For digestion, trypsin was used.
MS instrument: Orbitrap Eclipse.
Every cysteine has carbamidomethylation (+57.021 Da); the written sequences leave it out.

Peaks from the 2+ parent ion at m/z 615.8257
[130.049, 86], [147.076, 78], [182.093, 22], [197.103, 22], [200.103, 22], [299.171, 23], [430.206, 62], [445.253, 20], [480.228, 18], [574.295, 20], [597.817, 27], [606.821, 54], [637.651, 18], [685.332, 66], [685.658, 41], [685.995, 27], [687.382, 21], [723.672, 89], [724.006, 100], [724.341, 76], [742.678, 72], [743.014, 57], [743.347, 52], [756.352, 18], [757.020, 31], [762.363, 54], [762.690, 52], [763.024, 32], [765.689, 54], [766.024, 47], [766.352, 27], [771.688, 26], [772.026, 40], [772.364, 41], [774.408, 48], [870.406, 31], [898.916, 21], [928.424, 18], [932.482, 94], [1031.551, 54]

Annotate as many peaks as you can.
445.25  y4
574.30  y5
687.38  y6
774.41  y7
932.48  y9
1031.55  y10
200.10  b2
299.17  b3
182.09  b2-H2O
606.82  precursor-H2O(2+)

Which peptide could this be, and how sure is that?
QAVGTSLEAAQR, very high

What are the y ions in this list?
y4, y5, y6, y7, y9 and y10.